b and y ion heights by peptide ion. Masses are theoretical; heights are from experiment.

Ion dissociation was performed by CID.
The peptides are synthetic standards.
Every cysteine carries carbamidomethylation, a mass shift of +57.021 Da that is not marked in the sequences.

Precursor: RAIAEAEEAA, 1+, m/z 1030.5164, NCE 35
412.267 4 b4
541.309 40 b5
612.346 10 b6
690.294 1 y7
741.389 62 b7
870.432 100 b8
941.469 27 b9

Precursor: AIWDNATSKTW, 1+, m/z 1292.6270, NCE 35
434.240 4 y3
486.235 2 b4
521.272 4 y4
600.278 5 b5
622.320 10 y5
671.315 14 b6
693.357 5 y6
772.362 11 b7
807.400 19 y7
859.394 12 b8
922.427 7 y8
987.489 14 b9
1088.537 100 b10
1108.506 18 y9
1221.590 2 y10

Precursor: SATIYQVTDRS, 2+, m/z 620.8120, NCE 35
260.124 3 b3
262.151 2 y2
373.208 5 b4
377.178 6 y3
434.712 3 y7++
478.226 22 y4
491.254 1 y8++
536.271 5 b5
541.777 13 y9++
568.291 100 b10++
577.294 14 y5
664.330 4 b6
705.353 17 y6
763.398 11 b7
864.446 4 b8
868.416 37 y7
979.473 2 b9
981.500 6 y8
1082.548 3 y9
1135.574 2 b10

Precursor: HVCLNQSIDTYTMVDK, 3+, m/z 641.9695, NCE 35
237.135 1 b2
246.628 2 y4++
255.628 2 b4++
262.140 4 y2
297.152 1 y5++
312.650 3 b5++
361.208 3 y3
376.679 8 b6++
397.165 42 b3
420.195 13 b7++
429.207 4 y7++
476.737 3 b8++
486.721 4 y8++
492.249 6 y4
510.249 36 b4
534.251 7 b9++
543.263 7 y9++
584.774 25 b10++
593.296 14 y5
624.292 100 b5
650.808 2 y11++
666.306 4 b11++
707.830 4 y12++
716.830 5 b12++
752.351 5 b6
756.360 9 y6
764.372 5 y13++
782.350 4 b13++
831.884 7 b14++
839.383 10 b7
844.387 3 y14++
857.407 8 y7
889.398 6 b15++
893.921 1 y15++
952.467 2 b8
972.434 26 y8
1067.494 4 b9
1085.518 4 y9
1172.550 2 y10

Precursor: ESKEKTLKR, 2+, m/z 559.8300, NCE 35
175.119 29 y1
303.214 11 y2
345.177 5 b3
387.745 3 y6++
416.298 15 y3
451.793 71 y7++
474.219 16 b4
495.309 100 y8++
517.346 56 y4
602.314 6 b5
645.441 45 y5
774.483 35 y6
816.446 15 b7
902.578 2 y7
944.541 24 b8

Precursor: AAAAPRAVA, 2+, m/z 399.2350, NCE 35
143.081 14 b2
214.119 22 b3
257.161 22 y5++
285.156 51 b4
328.198 25 y7++
354.711 43 b8++
363.716 3 y8++
382.208 2 b5
513.314 100 y5
584.352 21 y6
609.347 2 b7
655.389 42 y7
708.415 7 b8

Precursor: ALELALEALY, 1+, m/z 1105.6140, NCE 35
498.292 2 b5
611.376 4 b6
740.419 9 b7
811.456 56 b8
924.540 100 b9